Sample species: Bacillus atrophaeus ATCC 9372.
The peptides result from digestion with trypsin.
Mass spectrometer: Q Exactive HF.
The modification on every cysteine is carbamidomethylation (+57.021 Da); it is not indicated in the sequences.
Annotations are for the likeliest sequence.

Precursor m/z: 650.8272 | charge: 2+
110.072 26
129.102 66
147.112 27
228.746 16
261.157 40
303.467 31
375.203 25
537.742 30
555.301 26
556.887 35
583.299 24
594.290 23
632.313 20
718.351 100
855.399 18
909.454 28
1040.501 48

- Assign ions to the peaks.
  {"H immonium": 110.072, "y1-H2O": 129.102, "y1": 147.112, "b2": 261.157, "b3": 375.203, "a5": 555.301, "b5": 583.299, "y11++": 594.290, "y7": 718.351, "y8": 855.399, "b9": 909.454, "b10": 1040.501}

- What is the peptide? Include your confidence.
  LFNAHPTGAMNK
Probability correct: 99%

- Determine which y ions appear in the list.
  y1, y7, y8 and y11.